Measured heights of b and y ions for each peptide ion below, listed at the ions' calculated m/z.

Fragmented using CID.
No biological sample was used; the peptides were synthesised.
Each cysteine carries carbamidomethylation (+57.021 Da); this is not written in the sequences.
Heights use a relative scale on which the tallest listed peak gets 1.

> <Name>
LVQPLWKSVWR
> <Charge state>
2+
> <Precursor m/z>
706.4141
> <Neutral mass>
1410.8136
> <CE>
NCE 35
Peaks
mass=213.160, height=0.03 (b2)
mass=341.218, height=0.08 (b3)
mass=361.198, height=0.03 (y2)
mass=431.240, height=0.03 (y6++)
mass=433.268, height=0.01 (b7++)
mass=438.271, height=0.02 (b4)
mass=460.267, height=0.05 (y3)
mass=487.782, height=0.02 (y7++)
mass=526.319, height=0.01 (b9++)
mass=536.309, height=0.56 (y8++)
mass=547.299, height=0.20 (y4)
mass=551.355, height=0.04 (b5)
mass=600.338, height=0.13 (y9++)
mass=619.358, height=0.02 (b10++)
mass=649.872, height=0.15 (y10++)
mass=675.394, height=0.28 (y5)
mass=737.434, height=0.07 (b6)
mass=861.473, height=0.17 (y6)
mass=865.529, height=0.01 (b7)
mass=952.561, height=0.03 (b8)
mass=974.557, height=0.05 (y7)
mass=1051.630, height=0.03 (b9)
mass=1071.610, height=1.00 (y8)
mass=1199.668, height=0.07 (y9)
mass=1237.709, height=0.04 (b10)
mass=1298.737, height=0.01 (y10)
$$$$

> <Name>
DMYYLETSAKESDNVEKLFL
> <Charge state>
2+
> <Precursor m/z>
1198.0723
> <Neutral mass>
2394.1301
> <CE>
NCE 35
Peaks
mass=392.254, height=0.03 (y3)
mass=410.138, height=0.14 (b3)
mass=520.349, height=0.11 (y4)
mass=573.201, height=0.13 (b4)
mass=597.306, height=0.01 (y10++)
mass=649.392, height=0.07 (y5)
mass=661.354, height=0.01 (y11++)
mass=666.295, height=0.03 (b11++)
mass=686.285, height=0.11 (b5)
mass=709.811, height=0.01 (b12++)
mass=740.388, height=0.02 (y13++)
mass=748.460, height=0.02 (y6)
mass=767.324, height=0.02 (b13++)
mass=790.912, height=0.01 (y14++)
mass=815.328, height=0.15 (b6)
mass=824.346, height=0.04 (b14++)
mass=855.433, height=0.03 (y15++)
mass=862.503, height=0.22 (y7)
mass=873.880, height=0.07 (b15++)
mass=911.975, height=0.05 (y16++)
mass=916.376, height=0.13 (b7)
mass=938.401, height=0.04 (b16++)
mass=977.530, height=0.04 (y8)
mass=993.507, height=0.13 (y17++)
mass=1002.449, height=0.05 (b17++)
mass=1003.408, height=0.06 (b8)
mass=1058.991, height=1.00 (b18++)
mass=1064.562, height=0.11 (y9)
mass=1074.445, height=0.09 (b9)
mass=1075.039, height=0.09 (y18++)
mass=1132.525, height=0.55 (b19++)
mass=1140.559, height=0.25 (y19++)
mass=1202.540, height=0.05 (b10)
mass=1321.700, height=0.13 (y11)
mass=1331.582, height=0.18 (b11)
mass=1392.737, height=0.10 (y12)
mass=1418.614, height=0.07 (b12)
mass=1479.769, height=0.14 (y13)
mass=1533.641, height=0.39 (b13)
mass=1580.817, height=0.20 (y14)
mass=1647.684, height=0.06 (b14)
mass=1709.859, height=0.10 (y15)
mass=1746.753, height=0.14 (b15)
mass=1822.943, height=0.06 (y16)
mass=1875.795, height=0.18 (b16)
mass=1986.007, height=0.02 (y17)
$$$$

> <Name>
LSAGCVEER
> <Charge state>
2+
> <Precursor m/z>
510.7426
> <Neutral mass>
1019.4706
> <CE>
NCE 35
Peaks
mass=175.119, height=0.05 (y1)
mass=201.123, height=0.21 (b2)
mass=272.160, height=0.02 (b3)
mass=304.162, height=0.14 (y2)
mass=329.182, height=0.04 (b4)
mass=346.655, height=0.08 (y5++)
mass=375.166, height=0.02 (y6++)
mass=410.685, height=0.52 (y7++)
mass=433.204, height=0.29 (y3)
mass=454.201, height=0.22 (y8++)
mass=489.213, height=0.07 (b5)
mass=532.273, height=0.31 (y4)
mass=588.281, height=0.07 (b6)
mass=692.303, height=0.24 (y5)
mass=717.324, height=0.05 (b7)
mass=749.325, height=0.58 (y6)
mass=820.362, height=1.00 (y7)
mass=846.366, height=0.05 (b8)
mass=907.394, height=0.21 (y8)
$$$$

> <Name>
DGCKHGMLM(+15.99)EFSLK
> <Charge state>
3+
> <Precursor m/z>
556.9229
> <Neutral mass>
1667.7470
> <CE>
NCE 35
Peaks
mass=173.056, height=0.03 (b2)
mass=174.118, height=0.01 (y3++)
mass=231.094, height=0.03 (b4++)
mass=260.197, height=0.11 (y2)
mass=299.624, height=0.03 (b5++)
mass=312.174, height=0.07 (y5++)
mass=328.134, height=0.05 (b6++)
mass=333.086, height=0.05 (b3)
mass=347.229, height=0.06 (y3)
mass=385.691, height=0.04 (y6++)
mass=393.655, height=0.05 (b7++)
mass=442.233, height=0.13 (y7++)
mass=450.197, height=0.09 (b8++)
mass=461.181, height=0.03 (b4)
mass=494.297, height=0.23 (y4)
mass=523.714, height=0.10 (b9++)
mass=536.264, height=1.00 (y9++)
mass=588.236, height=0.14 (b10++)
mass=598.240, height=0.04 (b5)
mass=604.794, height=0.21 (y10++)
mass=623.340, height=0.23 (y5)
mass=655.262, height=0.06 (b6)
mass=661.770, height=0.09 (b11++)
mass=668.841, height=0.11 (y11++)
mass=705.286, height=0.26 (b12++)
mass=748.857, height=0.13 (y12++)
mass=761.828, height=0.18 (b13++)
mass=770.375, height=0.17 (y6)
mass=777.367, height=0.07 (y13++)
mass=786.302, height=0.07 (b7)
mass=883.459, height=0.05 (y7)
mass=899.386, height=0.04 (b8)
mass=1014.500, height=0.01 (y8)
mass=1046.422, height=0.01 (b9)
mass=1071.521, height=0.02 (y9)
mass=1175.464, height=0.01 (b10)
mass=1208.580, height=0.01 (y10)
mass=1322.533, height=0.01 (b11)
mass=1409.565, height=0.01 (b12)
$$$$

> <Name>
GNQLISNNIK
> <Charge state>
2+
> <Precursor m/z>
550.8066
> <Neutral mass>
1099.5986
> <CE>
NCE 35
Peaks
mass=172.072, height=0.01 (b2)
mass=260.197, height=0.02 (y2)
mass=288.161, height=0.02 (y5++)
mass=300.130, height=0.09 (b3)
mass=344.703, height=0.01 (y6++)
mass=374.240, height=0.03 (y3)
mass=401.245, height=0.01 (y7++)
mass=413.214, height=0.18 (b4)
mass=465.274, height=0.09 (y8++)
mass=488.283, height=0.09 (y4)
mass=522.296, height=1.00 (y9++)
mass=526.298, height=0.25 (b5)
mass=575.315, height=0.49 (y5)
mass=613.330, height=0.05 (b6)
mass=688.399, height=0.37 (y6)
mass=727.373, height=0.02 (b7)
mass=801.483, height=0.19 (y7)
mass=841.416, height=0.04 (b8)
mass=929.541, height=0.02 (y8)
mass=954.500, height=0.07 (b9)
mass=1043.584, height=0.01 (y9)
$$$$

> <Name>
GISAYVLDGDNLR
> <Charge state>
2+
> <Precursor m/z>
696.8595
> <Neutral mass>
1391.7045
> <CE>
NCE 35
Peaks
mass=258.145, height=0.02 (b3)
mass=288.203, height=0.06 (y2)
mass=329.182, height=0.03 (b4)
mass=345.164, height=0.01 (y6++)
mass=401.706, height=0.01 (y7++)
mass=402.246, height=0.11 (y3)
mass=451.241, height=0.01 (y8++)
mass=492.245, height=0.16 (b5)
mass=517.273, height=0.11 (y4)
mass=532.772, height=0.04 (y9++)
mass=568.291, height=0.03 (y10++)
mass=574.294, height=0.63 (y5)
mass=591.314, height=0.46 (b6)
mass=611.807, height=0.17 (y11++)
mass=668.349, height=0.01 (y12++)
mass=689.321, height=0.44 (y6)
mass=704.398, height=0.14 (b7)
mass=802.405, height=1.00 (y7)
mass=819.425, height=0.29 (b8)
mass=876.446, height=0.06 (b9)
mass=901.474, height=0.62 (y8)
mass=991.473, height=0.07 (b10)
mass=1064.537, height=0.30 (y9)
mass=1105.516, height=0.06 (b11)
mass=1135.574, height=0.05 (y10)
mass=1218.600, height=0.08 (b12)
mass=1222.606, height=0.06 (y11)
$$$$

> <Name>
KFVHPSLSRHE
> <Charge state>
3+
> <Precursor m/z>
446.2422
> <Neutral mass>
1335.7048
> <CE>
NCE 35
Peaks
mass=148.060, height=0.07 (y1)
mass=188.123, height=0.01 (b3++)
mass=221.114, height=0.01 (y3++)
mass=256.653, height=0.01 (b4++)
mass=264.630, height=0.01 (y4++)
mass=276.171, height=0.01 (b2)
mass=285.119, height=0.02 (y2)
mass=305.179, height=0.01 (b5++)
mass=321.172, height=0.01 (y5++)
mass=348.695, height=0.09 (b6++)
mass=364.688, height=0.04 (y6++)
mass=375.239, height=0.01 (b3)
mass=405.237, height=0.02 (b7++)
mass=413.214, height=1.00 (y7++)
mass=441.220, height=0.01 (y3)
mass=481.744, height=0.06 (y8++)
mass=512.298, height=0.33 (b4)
mass=526.804, height=0.02 (b9++)
mass=528.253, height=0.09 (y4)
mass=531.278, height=0.11 (y9++)
mass=595.333, height=0.16 (b10++)
mass=604.812, height=0.94 (y10++)
mass=609.351, height=0.03 (b5)
mass=641.337, height=0.15 (y5)
mass=696.383, height=0.01 (b6)
mass=728.369, height=0.05 (y6)
mass=809.467, height=0.01 (b7)
mass=825.421, height=0.10 (y7)
mass=896.499, height=0.01 (b8)
mass=962.480, height=0.01 (y8)
mass=1052.600, height=0.01 (b9)
mass=1061.549, height=0.01 (y9)
$$$$

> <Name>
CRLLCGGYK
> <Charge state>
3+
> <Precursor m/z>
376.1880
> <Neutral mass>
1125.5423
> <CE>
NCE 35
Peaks
mass=147.113, height=0.02 (y1)
mass=155.592, height=0.01 (y2++)
mass=159.073, height=0.01 (b2++)
mass=184.102, height=0.01 (y3++)
mass=212.613, height=0.04 (y4++)
mass=215.615, height=0.03 (b3++)
mass=272.157, height=0.17 (b4++)
mass=292.628, height=0.46 (y5++)
mass=310.176, height=0.03 (y2)
mass=317.139, height=0.05 (b2)
mass=349.171, height=0.08 (y6++)
mass=352.173, height=0.68 (b5++)
mass=367.198, height=0.18 (y3)
mass=380.683, height=0.01 (b6++)
mass=405.713, height=0.02 (y7++)
mass=409.194, height=0.02 (b7++)
mass=424.219, height=1.00 (y4)
mass=430.223, height=0.44 (b3)
mass=483.763, height=0.02 (y8++)
mass=490.726, height=0.05 (b8++)
mass=543.307, height=0.45 (b4)
mass=584.250, height=0.60 (y5)
mass=697.334, height=0.02 (y6)
mass=703.338, height=0.02 (b5)
mass=760.359, height=0.01 (b6)
mass=810.418, height=0.01 (y7)
mass=817.381, height=0.01 (b7)
$$$$

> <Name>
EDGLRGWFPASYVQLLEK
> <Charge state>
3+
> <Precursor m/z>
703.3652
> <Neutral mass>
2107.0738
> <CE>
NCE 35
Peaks
mass=245.077, height=0.02 (b2)
mass=276.155, height=0.11 (y2)
mass=286.145, height=0.01 (b5++)
mass=365.229, height=0.02 (y6++)
mass=389.239, height=0.07 (y3)
mass=407.696, height=0.01 (b7++)
mass=415.182, height=0.01 (b4)
mass=446.761, height=0.06 (y7++)
mass=481.230, height=0.25 (b8++)
mass=490.277, height=0.09 (y8++)
mass=502.324, height=0.14 (y4)
mass=529.756, height=0.15 (b9++)
mass=565.275, height=0.65 (b10++)
mass=571.283, height=0.03 (b5)
mass=574.322, height=1.00 (y10++)
mass=608.791, height=0.23 (b11++)
mass=628.305, height=0.05 (b6)
mass=630.382, height=0.26 (y5)
mass=647.856, height=0.16 (y11++)
mass=690.323, height=0.18 (b12++)
mass=729.451, height=0.44 (y6)
mass=739.857, height=0.16 (b13++)
mass=740.895, height=0.06 (y12++)
mass=803.886, height=0.13 (b14++)
mass=814.384, height=0.13 (b7)
mass=847.457, height=0.04 (y14++)
mass=892.514, height=0.25 (y7)
mass=932.509, height=0.09 (y16++)
mass=961.453, height=0.64 (b8)
mass=979.546, height=0.45 (y8)
mass=981.491, height=0.24 (b17++)
mass=990.023, height=0.02 (y17++)
mass=1050.583, height=0.13 (y9)
mass=1129.542, height=0.10 (b10)
mass=1147.636, height=0.32 (y10)
mass=1216.575, height=0.02 (b11)
mass=1294.704, height=0.02 (y11)
mass=1379.638, height=0.01 (b12)
mass=1478.706, height=0.01 (b13)
mass=1480.783, height=0.01 (y12)
mass=1606.765, height=0.01 (b14)
$$$$

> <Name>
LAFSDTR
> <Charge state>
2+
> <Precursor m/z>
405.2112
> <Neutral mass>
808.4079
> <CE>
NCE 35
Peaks
mass=175.119, height=0.04 (y1)
mass=185.128, height=0.41 (b2)
mass=239.616, height=0.01 (y4++)
mass=276.167, height=0.03 (y2)
mass=313.151, height=0.22 (y5++)
mass=332.197, height=0.10 (b3)
mass=348.669, height=0.01 (y6++)
mass=391.194, height=0.08 (y3)
mass=419.229, height=0.03 (b4)
mass=478.226, height=0.21 (y4)
mass=534.256, height=0.02 (b5)
mass=625.294, height=1.00 (y5)
mass=635.304, height=0.01 (b6)
mass=696.331, height=0.06 (y6)
$$$$

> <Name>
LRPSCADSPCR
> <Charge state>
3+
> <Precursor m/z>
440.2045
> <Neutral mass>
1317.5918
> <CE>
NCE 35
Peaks
mass=168.078, height=0.01 (y2++)
mass=175.119, height=0.13 (y1)
mass=184.126, height=0.01 (b3++)
mass=216.605, height=0.16 (y3++)
mass=260.121, height=0.14 (y4++)
mass=270.192, height=0.33 (b2)
mass=307.658, height=0.40 (b5++)
mass=317.634, height=0.10 (y5++)
mass=335.150, height=0.10 (y2)
mass=343.176, height=1.00 (b6++)
mass=353.153, height=0.07 (y6++)
mass=367.245, height=0.05 (b3)
mass=400.690, height=0.48 (b7++)
mass=432.202, height=0.92 (y3)
mass=433.168, height=0.43 (y7++)
mass=454.277, height=0.05 (b4)
mass=492.732, height=0.04 (b9++)
mass=519.234, height=0.44 (y4)
mass=525.211, height=0.23 (y9++)
mass=572.747, height=0.10 (b10++)
mass=603.261, height=0.08 (y10++)
mass=614.308, height=0.16 (b5)
mass=634.261, height=0.35 (y5)
mass=685.345, height=0.18 (b6)
mass=705.298, height=0.18 (y6)
mass=800.372, height=0.08 (b7)
mass=865.329, height=0.01 (y7)
mass=887.404, height=0.03 (b8)
mass=984.457, height=0.01 (b9)
$$$$

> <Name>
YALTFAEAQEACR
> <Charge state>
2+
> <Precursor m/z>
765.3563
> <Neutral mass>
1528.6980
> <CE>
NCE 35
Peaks
mass=235.108, height=0.07 (b2)
mass=335.150, height=0.19 (y2)
mass=348.192, height=0.06 (b3)
mass=406.187, height=0.23 (y3)
mass=432.187, height=0.02 (y7++)
mass=449.239, height=0.10 (b4)
mass=535.229, height=0.42 (y4)
mass=541.240, height=0.04 (y9++)
mass=591.764, height=0.06 (y10++)
mass=596.308, height=0.15 (b5)
mass=648.306, height=0.26 (y11++)
mass=663.288, height=0.49 (y5)
mass=667.345, height=0.14 (b6)
mass=734.325, height=0.71 (y6)
mass=796.388, height=0.12 (b7)
mass=863.368, height=0.73 (y7)
mass=867.425, height=0.16 (b8)
mass=934.405, height=1.00 (y8)
mass=995.483, height=0.19 (b9)
mass=1081.473, height=0.58 (y9)
mass=1124.526, height=0.14 (b10)
mass=1182.521, height=0.36 (y10)
mass=1195.563, height=0.13 (b11)
mass=1295.605, height=0.06 (y11)
mass=1355.594, height=0.06 (b12)
mass=1366.642, height=0.01 (y12)
$$$$

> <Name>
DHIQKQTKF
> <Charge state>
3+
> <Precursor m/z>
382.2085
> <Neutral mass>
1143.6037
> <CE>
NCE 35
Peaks
mass=166.086, height=0.54 (y1)
mass=198.118, height=0.02 (y3++)
mass=253.093, height=0.57 (b2)
mass=262.147, height=0.29 (y4++)
mass=294.181, height=0.40 (y2)
mass=311.669, height=0.11 (b5++)
mass=326.195, height=0.26 (y5++)
mass=366.177, height=0.26 (b3)
mass=390.224, height=0.19 (y6++)
mass=395.229, height=0.28 (y3)
mass=426.222, height=0.11 (b7++)
mass=446.766, height=0.90 (y7++)
mass=490.270, height=1.00 (b8++)
mass=494.236, height=0.19 (b4)
mass=515.296, height=0.24 (y8++)
mass=523.287, height=0.46 (y4)
mass=622.331, height=0.10 (b5)
mass=651.382, height=0.08 (y5)
mass=750.389, height=0.01 (b6)
mass=779.441, height=0.01 (y6)
mass=851.437, height=0.03 (b7)
$$$$

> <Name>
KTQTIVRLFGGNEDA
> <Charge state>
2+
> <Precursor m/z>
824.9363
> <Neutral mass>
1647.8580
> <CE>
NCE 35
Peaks
mass=230.150, height=0.01 (b2)
mass=334.124, height=0.01 (y3)
mass=358.208, height=0.04 (b3)
mass=414.259, height=0.01 (b7++)
mass=448.167, height=0.01 (y4)
mass=459.256, height=0.01 (b4)
mass=505.189, height=0.02 (y5)
mass=539.270, height=0.01 (y10++)
mass=544.335, height=0.05 (b9++)
mass=562.210, height=0.07 (y6)
mass=572.340, height=0.07 (b5)
mass=572.846, height=0.07 (b10++)
mass=601.356, height=0.02 (b11++)
mass=646.336, height=0.01 (y12++)
mass=658.378, height=0.08 (b12++)
mass=671.409, height=0.06 (b6)
mass=709.279, height=0.14 (y7)
mass=710.365, height=0.04 (y13++)
mass=722.899, height=0.27 (b13++)
mass=760.889, height=0.02 (y14++)
mass=780.412, height=1.00 (b14++)
mass=827.510, height=0.02 (b7)
mass=940.594, height=0.17 (b8)
mass=978.464, height=0.22 (y9)
mass=1077.532, height=0.34 (y10)
mass=1087.662, height=0.41 (b9)
mass=1144.684, height=0.11 (b10)
mass=1190.616, height=0.11 (y11)
mass=1201.705, height=0.03 (b11)
mass=1291.664, height=0.13 (y12)
mass=1315.748, height=0.02 (b12)
mass=1419.723, height=0.08 (y13)
mass=1444.791, height=0.01 (b13)
mass=1520.770, height=0.16 (y14)
$$$$